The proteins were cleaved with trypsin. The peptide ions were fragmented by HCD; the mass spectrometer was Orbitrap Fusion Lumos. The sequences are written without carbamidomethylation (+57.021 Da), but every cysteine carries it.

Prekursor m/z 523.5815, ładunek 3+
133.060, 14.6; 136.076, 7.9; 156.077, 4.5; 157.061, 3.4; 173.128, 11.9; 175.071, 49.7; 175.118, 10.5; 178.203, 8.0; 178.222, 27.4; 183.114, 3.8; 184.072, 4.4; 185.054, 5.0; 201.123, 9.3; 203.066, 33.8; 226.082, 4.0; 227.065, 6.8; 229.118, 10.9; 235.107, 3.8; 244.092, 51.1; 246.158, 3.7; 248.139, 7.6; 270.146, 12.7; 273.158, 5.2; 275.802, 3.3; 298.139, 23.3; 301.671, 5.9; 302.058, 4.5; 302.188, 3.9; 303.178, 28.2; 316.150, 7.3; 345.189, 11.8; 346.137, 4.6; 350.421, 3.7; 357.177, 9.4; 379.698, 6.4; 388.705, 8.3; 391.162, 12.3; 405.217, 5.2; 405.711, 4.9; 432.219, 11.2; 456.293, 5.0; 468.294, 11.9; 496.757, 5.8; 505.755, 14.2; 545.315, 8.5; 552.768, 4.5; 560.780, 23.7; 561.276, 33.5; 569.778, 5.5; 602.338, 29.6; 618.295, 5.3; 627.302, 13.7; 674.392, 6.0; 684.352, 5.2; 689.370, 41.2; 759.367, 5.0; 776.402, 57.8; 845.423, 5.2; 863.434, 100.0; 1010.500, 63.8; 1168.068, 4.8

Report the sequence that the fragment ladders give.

Taking the precursor at m/z 523.5815 with its charge of 3+, we get a neutral mass of 1567.723 Da.

From a start of water plus a proton (19.018), the y ions read from the C-terminal end:
y1 175.118: +156.100 = R
y2 246.158: +71.040 = A
y3 303.178: +57.020 = G
y? 545.315: +242.137 = perhaps E + L/I, or K + N (order unknown)
y? 602.338: +57.023 = G
y? 689.370: +87.032 = S
y? 776.402: +87.032 = S
y? 863.434: +87.032 = S
y? 1010.500: +147.066 = F
Last y -> MH+ (whole peptide): 558.23 = residues not identified by this step

Start at 1.007 (a proton) and follow the b series from the N-terminus:
b2 203.066: +202.059 = perhaps A + M, or D + S (order unknown)
b3 316.150: +113.084 = L/I

Given the precursor mass, the b ion at 316.150 and the y ion at 1010.500 break bonds that are 243.09 apart: perhaps D + Q, or E + N, or G + W (order unknown)

Partial sequence: <gap 202.059>L<gap 243.09>FSSSG<gap 242.137>GAR. Any L could be I.

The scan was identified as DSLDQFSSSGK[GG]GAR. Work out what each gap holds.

DS weighs 202.059, for the gap of 202.059.
DQ weighs 243.086, for the gap of 243.09.
K[GG] weighs 242.138, for the gap of 242.137.
Peptide mass: 1567.723 Da (calculated).

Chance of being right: 0.99
Peak annotations:
173.128: internal-SL-28
175.071: a2
175.118: y1
183.114: internal-SL-18
185.054: b2-18
201.123: internal-SL
203.066: b2
229.118: internal-LD
235.107: internal-FS
244.092: internal-DQ
246.158: y2
273.158: y4(2+)
298.139: b3-18
301.671: y5(2+)
303.178: y3
316.150: b3
345.189: y6(2+)
357.177: internal-LDQ
379.698: y7-18(2+)
388.705: y7(2+)
391.162: internal-DQF
432.219: y8(2+)
505.755: y9(2+)
545.315: y4
560.780: y10-18(2+)
561.276: y10-17(2+)
569.778: y10(2+)
602.338: y5
618.295: y11-18(2+)
627.302: y11(2+)
689.370: y6
759.367: y7-17
776.402: y7
845.423: y8-18
863.434: y8
1010.500: y9